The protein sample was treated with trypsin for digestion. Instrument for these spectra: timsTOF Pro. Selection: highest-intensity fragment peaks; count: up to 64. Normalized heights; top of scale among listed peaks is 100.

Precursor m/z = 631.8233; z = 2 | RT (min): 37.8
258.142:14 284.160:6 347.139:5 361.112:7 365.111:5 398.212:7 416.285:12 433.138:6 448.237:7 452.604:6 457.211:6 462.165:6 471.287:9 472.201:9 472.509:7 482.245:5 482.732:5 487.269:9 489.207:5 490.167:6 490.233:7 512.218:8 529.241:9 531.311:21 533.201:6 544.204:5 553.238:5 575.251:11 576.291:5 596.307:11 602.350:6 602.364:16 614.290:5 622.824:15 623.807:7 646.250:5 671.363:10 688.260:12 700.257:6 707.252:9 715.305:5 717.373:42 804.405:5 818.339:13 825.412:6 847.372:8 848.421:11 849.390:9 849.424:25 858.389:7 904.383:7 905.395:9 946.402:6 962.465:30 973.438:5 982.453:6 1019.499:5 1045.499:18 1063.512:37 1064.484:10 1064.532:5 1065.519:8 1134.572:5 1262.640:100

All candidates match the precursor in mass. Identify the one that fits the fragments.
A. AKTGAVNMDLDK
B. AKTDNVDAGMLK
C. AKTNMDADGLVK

AKTNMDADGLVK, listed as C. Count of matched b and y ions: 3 for A, 3 for B and 10 for C.

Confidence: secure, 99%
Identified fragments: [(284.160, "b3-NH3"), (347.139, "internal-TNM"), (416.285, "y4"), (433.138, "internal-MDAD"), (462.165, "internal-TNMD"), (529.241, "b5-NH3"), (531.311, "y5"), (596.307, "y11++"), (602.350, "y6"), (622.824, "precursor-H2O++"), (715.305, "b7-NH3"), (717.373, "y7"), (847.372, "b8"), (848.421, "y8"), (904.383, "b9"), (962.465, "y9"), (1045.499, "y10-H2O"), (1063.512, "y10"), (1262.640, "precursor")]